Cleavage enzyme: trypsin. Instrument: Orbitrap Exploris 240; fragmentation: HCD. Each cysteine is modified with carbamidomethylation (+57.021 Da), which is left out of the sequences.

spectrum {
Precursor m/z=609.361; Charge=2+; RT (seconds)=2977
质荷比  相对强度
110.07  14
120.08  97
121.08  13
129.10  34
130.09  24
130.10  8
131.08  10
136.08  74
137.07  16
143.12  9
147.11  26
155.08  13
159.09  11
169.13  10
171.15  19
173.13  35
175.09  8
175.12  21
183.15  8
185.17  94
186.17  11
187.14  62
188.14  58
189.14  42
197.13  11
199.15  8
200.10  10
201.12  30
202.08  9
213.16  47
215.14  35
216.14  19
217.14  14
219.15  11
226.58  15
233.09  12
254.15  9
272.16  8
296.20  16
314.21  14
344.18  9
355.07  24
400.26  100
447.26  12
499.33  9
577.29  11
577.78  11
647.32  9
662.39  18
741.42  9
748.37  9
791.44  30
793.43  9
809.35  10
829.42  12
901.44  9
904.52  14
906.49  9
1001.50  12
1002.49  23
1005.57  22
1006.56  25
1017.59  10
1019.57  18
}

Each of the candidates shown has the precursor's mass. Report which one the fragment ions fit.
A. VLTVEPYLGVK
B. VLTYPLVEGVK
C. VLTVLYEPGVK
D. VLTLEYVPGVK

Answer: D
In terms of matched b and y ions, the counts are 5 for A, 5 for B, 6 for C and 9 for D.

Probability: 99%
Matched peaks: 129.10 [y1-H2O], 130.09 [y1-NH3], 136.08 [imm. Y], 147.11 [y1], 185.17 [a2], 213.16 [b2], 254.15 [internal VPG], 296.20 [b3-H2O], 314.21 [b3], 344.18 [internal TLE], 400.26 [y4], 499.33 [y5], 662.39 [y6], 791.44 [y7], 904.52 [y8], 1005.57 [y9], 1006.56 [y9 isotope]